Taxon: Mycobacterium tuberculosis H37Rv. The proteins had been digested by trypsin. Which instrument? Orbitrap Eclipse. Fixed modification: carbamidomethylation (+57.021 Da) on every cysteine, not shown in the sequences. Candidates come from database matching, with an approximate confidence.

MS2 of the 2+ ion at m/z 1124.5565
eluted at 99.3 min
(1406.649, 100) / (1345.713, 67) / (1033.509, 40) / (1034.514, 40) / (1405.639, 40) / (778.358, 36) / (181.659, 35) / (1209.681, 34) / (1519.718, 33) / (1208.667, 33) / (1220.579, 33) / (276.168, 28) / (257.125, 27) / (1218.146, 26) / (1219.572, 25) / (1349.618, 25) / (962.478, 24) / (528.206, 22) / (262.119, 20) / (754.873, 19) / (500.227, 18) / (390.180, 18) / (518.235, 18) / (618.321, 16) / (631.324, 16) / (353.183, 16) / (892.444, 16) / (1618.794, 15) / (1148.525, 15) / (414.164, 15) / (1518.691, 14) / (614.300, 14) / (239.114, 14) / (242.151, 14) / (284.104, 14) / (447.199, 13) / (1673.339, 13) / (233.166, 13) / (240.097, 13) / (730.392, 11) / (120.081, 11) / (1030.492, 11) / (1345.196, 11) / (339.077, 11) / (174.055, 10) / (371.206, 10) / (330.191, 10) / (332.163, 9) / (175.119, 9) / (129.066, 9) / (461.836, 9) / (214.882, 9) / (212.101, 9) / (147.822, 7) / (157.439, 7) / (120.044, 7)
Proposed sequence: AW[Trp->Kynurenin]QQIVLGEADAAICGGVETR
P(correct): 90%
Alternatives: n/a
Monoisotopic mass: 2247.0954 Da | Measured neutral mass: 2247.098 Da | Stretches of unproven order: A1-W2, G8-E9, A13-I14, G16-E19
Fragment assignments: 1033.51 is y10; 1034.51 is y10 13C; 1405.64 is y14; 778.36 is y7; 1220.58 is y12 13C; 276.17 is y2; 1219.57 is y12; 962.48 is y9; 262.12 is b2; 500.23 is b4-H2O; 390.18 is b3; 518.24 is b4; 618.32 is y6; 631.32 is b5; 1148.53 is y11; 614.30 is b5-NH3; 447.20 is int. W[Trp->Kynurenin]QQ; 730.39 is b6; 175.12 is y1